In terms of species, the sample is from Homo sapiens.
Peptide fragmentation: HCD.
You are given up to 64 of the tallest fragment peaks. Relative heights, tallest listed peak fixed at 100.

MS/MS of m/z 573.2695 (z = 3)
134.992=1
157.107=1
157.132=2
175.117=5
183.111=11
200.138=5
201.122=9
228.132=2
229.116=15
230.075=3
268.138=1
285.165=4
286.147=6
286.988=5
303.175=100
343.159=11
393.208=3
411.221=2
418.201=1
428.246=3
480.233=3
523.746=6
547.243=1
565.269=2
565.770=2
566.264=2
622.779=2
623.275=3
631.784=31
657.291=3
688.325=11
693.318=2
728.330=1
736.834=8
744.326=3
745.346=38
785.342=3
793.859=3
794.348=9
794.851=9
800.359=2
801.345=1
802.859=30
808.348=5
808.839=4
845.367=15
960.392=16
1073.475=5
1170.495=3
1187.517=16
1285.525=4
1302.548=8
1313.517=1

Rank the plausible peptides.
1. IDNLDTSAANREDQR (0.99)

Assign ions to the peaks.
157.107 -> y1-H2O, 175.117 -> y1, 200.138 -> int. NL-CO, 201.122 -> a2, 228.132 -> int. NL, 229.116 -> b2, 230.075 -> int. DN, 285.165 -> y2-H2O, 286.147 -> y2-NH3, 303.175 -> y2, 343.159 -> b3, 418.201 -> y3, 480.233 -> y8++, 523.746 -> y9++, 547.243 -> y4, 565.269 -> y10-H2O++, 565.770 -> y10-H2O++ 13C, 622.779 -> y11-H2O++, 623.275 -> y11-NH3++, 631.784 -> y11++, 688.325 -> y12++, 736.834 -> y13-NH3++, 745.346 -> y13++, 793.859 -> y14-H2O++, 794.348 -> y14-NH3++, 794.851 -> y14-NH3++ 13C, 800.359 -> y6-NH3, 802.859 -> y14++

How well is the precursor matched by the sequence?
Calculated m/z: 573.2748; error: -9.3 ppm.

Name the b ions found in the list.
b2 and b3.